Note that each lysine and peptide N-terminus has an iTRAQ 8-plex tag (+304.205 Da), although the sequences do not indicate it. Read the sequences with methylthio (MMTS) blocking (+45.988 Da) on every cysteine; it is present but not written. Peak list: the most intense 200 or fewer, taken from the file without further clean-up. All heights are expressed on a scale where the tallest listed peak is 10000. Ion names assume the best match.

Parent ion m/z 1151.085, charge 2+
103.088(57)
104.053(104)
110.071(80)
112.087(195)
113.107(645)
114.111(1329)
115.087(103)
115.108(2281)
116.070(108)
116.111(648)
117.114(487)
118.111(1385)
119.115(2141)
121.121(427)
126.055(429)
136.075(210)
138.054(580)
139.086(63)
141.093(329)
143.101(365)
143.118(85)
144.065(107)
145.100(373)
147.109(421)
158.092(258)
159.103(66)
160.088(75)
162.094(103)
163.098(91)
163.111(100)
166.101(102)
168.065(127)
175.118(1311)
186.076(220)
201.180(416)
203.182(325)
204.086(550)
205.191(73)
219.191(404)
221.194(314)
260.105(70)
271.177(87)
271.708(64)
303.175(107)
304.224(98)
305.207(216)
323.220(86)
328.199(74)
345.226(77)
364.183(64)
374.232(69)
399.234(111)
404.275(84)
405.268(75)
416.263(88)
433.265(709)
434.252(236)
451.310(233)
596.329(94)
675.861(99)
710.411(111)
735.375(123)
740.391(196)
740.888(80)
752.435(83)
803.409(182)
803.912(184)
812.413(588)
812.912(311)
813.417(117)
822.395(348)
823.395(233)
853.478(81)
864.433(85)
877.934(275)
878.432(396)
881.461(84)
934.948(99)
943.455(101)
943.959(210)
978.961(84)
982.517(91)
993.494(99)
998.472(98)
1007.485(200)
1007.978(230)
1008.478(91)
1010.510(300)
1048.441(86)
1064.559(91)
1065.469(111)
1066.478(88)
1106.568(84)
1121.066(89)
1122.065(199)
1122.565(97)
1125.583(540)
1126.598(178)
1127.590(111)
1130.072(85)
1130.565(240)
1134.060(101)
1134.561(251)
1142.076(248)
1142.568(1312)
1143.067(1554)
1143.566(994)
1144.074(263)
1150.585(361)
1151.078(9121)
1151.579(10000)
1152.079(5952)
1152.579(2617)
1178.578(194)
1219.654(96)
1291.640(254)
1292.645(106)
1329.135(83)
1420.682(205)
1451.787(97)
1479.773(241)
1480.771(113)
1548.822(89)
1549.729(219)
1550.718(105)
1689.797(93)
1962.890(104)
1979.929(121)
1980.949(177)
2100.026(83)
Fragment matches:
y1 175.118
y3 345.226
y4 416.263
y7 735.375
y8 822.395
y10 1065.469
y11 1178.578
y12 1291.640
y13 1420.682
y14 1549.729
y16^2 934.948
b1 433.265
b2 596.329
b3 752.435
b4 881.461
b5 1010.510
b8^2 675.861
b9 1479.773
b9^2 740.391
b11^2 812.413
b12^2 877.934
b13^2 943.455
b14^2 978.961
b15^2 1007.485
y1-17 158.092
y2-17 271.177
y3-17 328.199
y4-17 399.234
y10-17 1048.441
b4-17 864.433
b5-17 993.494
b6-17 1106.568
b7-17 1219.654
b10-18 1548.822
b11-18^2 803.409
b15-18^2 998.472
a1 405.268
a4 853.478
a5 982.517
prec-18^2 1142.076
prec-17^2 1142.568
prec^2 1151.078
internal-MAG 260.105
immonium M 104.053
immonium R-17 112.087
immonium Y 136.075
reporter ion 113.107
reporter ion 114.111
reporter ion 115.108
reporter ion 116.111
reporter ion 117.114
reporter ion 118.111
reporter ion 119.115
reporter ion 121.121
b9^2 13C 740.888
b11-18^2 13C 803.912
b11^2 13C 812.912
b11^2 13C2 813.417
y8 13C 823.395
b12^2 13C 878.432
b13^2 13C 943.959
b15^2 13C 1007.978
b15^2 13C2 1008.478
y10 13C 1066.478
prec-17^2 13C 1143.067
prec-17^2 13C2 1143.566
prec-17^2 13C3 1144.074
prec^2 13C 1151.579
prec^2 13C2 1152.079
prec^2 13C3 1152.579
y12 13C 1292.645
b9 13C 1480.771
Candidate: QYREELLNESGMMAGIR [0.99]
Modified residues: only the fixed ones | Calculated mass: 2300.1560 Da | Neutral mass: 2300.155 Da | Residues the ladder does not order: none

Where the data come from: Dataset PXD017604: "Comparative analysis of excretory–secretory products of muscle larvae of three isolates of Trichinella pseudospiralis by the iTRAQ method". Sampled organism(s): Trichinella pseudospiralis. The peptides come from proteins digested with trypsin. Instrument used: Q Exactive.